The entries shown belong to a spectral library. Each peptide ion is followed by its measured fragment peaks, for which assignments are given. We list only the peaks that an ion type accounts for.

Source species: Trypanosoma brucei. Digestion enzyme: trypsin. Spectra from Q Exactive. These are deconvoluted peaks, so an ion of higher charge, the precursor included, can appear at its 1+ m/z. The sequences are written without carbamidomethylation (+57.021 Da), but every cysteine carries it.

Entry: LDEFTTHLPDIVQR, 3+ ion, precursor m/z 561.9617
<peaks>
102.056 : 31 [imm E]
110.072 : 107 [imm H]
120.081 : 73 [imm F]
175.120 : 67 [y1]
201.124 : 172 [a2]
223.156 : 36 [internal HL-CO]
229.119 : 217 [b2]
239.114 : 44 [internal TH]
245.077 : 73 [internal DE]
249.124 : 26 [internal FT]
251.150 : 70 [internal HL]
303.178 : 30 [y2]
340.160 : 62 [internal TTH]
352.199 : 34 [internal THL]
358.162 : 39 [b3]
402.246 : 54 [y3]
453.247 : 33 [internal TTHL]
515.331 : 203 [y4]
630.356 : 63 [y5]
727.410 : 999 [y6]
840.495 : 285 [y7]
844.387 : 78 [b7]
977.554 : 242 [y8]
1078.601 : 116 [y9]
1179.649 : 99 [y10]
1326.720 : 127 [y11]
1437.752 : 61 [y12-H2O]
1570.788 : 246 [y13]
</peaks>
Estimated confidence: near certain

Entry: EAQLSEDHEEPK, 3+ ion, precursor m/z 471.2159
<peaks>
101.071 : 313 [imm Q]
102.056 : 216 [a1]
110.072 : 149 [imm H]
129.103 : 433 [y1-H2O]
130.086 : 113 [y1-NH3]
147.113 : 216 [y1]
173.092 : 155 [a2]
183.077 : 318 [b2-H2O]
189.087 : 82 [internal SE-CO]
200.103 : 142 [internal AQ]
217.082 : 90 [internal SE]
226.155 : 117 [y2-H2O]
244.166 : 651 [y2]
311.135 : 467 [b3-H2O]
355.199 : 90 [y3-H2O]
502.251 : 85 [y4]
639.310 : 217 [y5]
754.335 : 272 [y6]
865.369 : 118 [y7-H2O]
970.411 : 999 [y8]
1083.494 : 264 [y9]
1193.540 : 93 [y10-H2O]
1194.536 : 265 [y10-NH3]
</peaks>
Estimated confidence: near certain

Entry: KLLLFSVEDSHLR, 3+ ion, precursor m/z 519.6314
<peaks>
102.056 : 233 [imm E]
110.072 : 256 [imm H]
120.081 : 845 [imm F]
175.119 : 545 [y1]
288.203 : 189 [y2]
512.295 : 674 [y4]
627.322 : 650 [y5]
702.455 : 186 [b6]
738.356 : 155 [y6-H2O]
756.365 : 999 [y6]
855.435 : 373 [y7]
942.466 : 709 [y8]
1089.535 : 530 [y9]
</peaks>
Estimated confidence: near certain

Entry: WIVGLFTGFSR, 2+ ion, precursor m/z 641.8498
<peaks>
120.081 : 205 [imm F]
159.092 : 180 [imm W]
175.120 : 191 [y1]
185.166 : 81 [internal IV-CO]
213.160 : 40 [internal IV]
262.151 : 37 [y2]
270.182 : 54 [internal IVG]
272.176 : 823 [a2]
300.172 : 237 [b2]
567.288 : 84 [y5]
714.360 : 209 [y6]
884.463 : 522 [y8]
983.532 : 999 [y9]
</peaks>
Estimated confidence: near certain